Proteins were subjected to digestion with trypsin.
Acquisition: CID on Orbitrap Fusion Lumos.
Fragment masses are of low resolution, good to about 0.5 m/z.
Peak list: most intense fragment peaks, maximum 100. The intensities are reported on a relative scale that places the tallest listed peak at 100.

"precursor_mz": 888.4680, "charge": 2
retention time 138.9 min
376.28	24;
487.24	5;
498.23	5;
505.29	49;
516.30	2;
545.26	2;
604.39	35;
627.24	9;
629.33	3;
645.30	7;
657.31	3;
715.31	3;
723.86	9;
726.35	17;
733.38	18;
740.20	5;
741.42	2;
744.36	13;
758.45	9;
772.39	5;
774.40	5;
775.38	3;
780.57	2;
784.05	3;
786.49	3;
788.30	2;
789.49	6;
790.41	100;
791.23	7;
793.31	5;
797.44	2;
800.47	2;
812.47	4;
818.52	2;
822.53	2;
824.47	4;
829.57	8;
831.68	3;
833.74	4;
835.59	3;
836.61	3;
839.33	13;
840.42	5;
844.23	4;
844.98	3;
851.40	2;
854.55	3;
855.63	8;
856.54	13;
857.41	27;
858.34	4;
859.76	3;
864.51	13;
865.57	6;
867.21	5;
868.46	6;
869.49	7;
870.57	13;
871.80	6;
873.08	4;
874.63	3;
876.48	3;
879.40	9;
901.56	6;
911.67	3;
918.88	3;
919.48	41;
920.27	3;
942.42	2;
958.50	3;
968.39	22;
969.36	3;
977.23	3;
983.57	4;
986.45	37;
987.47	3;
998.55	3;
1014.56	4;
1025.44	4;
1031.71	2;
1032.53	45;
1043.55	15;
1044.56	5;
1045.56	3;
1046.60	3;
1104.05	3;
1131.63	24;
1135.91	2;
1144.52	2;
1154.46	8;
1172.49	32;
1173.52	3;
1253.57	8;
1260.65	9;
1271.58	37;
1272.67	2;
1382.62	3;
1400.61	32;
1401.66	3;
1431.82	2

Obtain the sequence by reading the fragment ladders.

The precursor, m/z 888.4680 with charge state 2+, has neutral mass 1774.921 Da.

Take water plus a proton (19.018) as the start and read the y series from the C-terminus:
y1 376.28: +357.26 = K(+229.16)
y2 505.29: +129.01 = E
y3 604.39: +99.10 = V
y4 733.38: +128.99 = E
y5 790.41: +57.03 = G
y6 919.48: +129.07 = E
y7 1032.53: +113.05 = L/I
y8 1131.63: +99.10 = V
y9 1260.65: +129.02 = E
Subtracting the last y ion from MH+: 515.28 = a gap of unknown composition

The b series goes from the N-terminus, and its starting value is a proton (1.007):
b(n) 516.30: +515.29 = a gap of unknown composition
b(n) 645.30: +129.00 = E
b(n) 744.36: +99.06 = V
b(n) 857.41: +113.05 = L/I
b(n) 986.45: +129.04 = E
b(n) 1043.55: +57.10 = G
b(n) 1172.49: +128.94 = E
b(n) 1271.58: +99.09 = V
b(n) 1400.61: +129.03 = E
Gap from the last b ion to MH+ - H2O: 357.31 = K(+229.16)

The steps fix [gap 515.29]EVLEGEVEK(tmt), where a mass stands for residues that they leave open. Each L may be isoleucine.

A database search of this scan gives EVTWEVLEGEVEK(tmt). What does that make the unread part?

Gap 515.29 -> EVTW (515.238)
The peptide's calculated mass is 1774.919 Da.

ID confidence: 99%
Peak identities: 376.28 (y1), 505.29 (y2), 604.39 (y3), 733.38 (y4), 790.41 (y5), 919.48 (y6), 1032.53 (y7), 1131.63 (y8), 1260.65 (y9), 723.86 (y10^2), 516.30 (b4), 645.30 (b5), 744.36 (b6), 857.41 (b7), 986.45 (b8), 1043.55 (b9), 1172.49 (b10), 1271.58 (b11), 1400.61 (b12), 487.24 (y2-H2O), 772.39 (y5-H2O), 1014.56 (y7-H2O), 498.23 (b4-H2O), 627.24 (b5-H2O), 726.35 (b6-H2O), 839.33 (b7-H2O), 968.39 (b8-H2O), 1025.44 (b9-H2O), 1154.46 (b10-H2O), 1253.57 (b11-H2O), 1382.62 (b12-H2O), 958.50 (a8), 1144.52 (a10), 879.40 (precursor-H2O^2), 791.23 (y5 13C), 840.42 (b7-H2O 13C), 858.34 (b7 13C), 969.36 (b8-H2O 13C), 987.47 (b8 13C), 1044.56 (b9 13C), 1173.52 (b10 13C), 1272.67 (b11 13C), 1401.66 (b12 13C)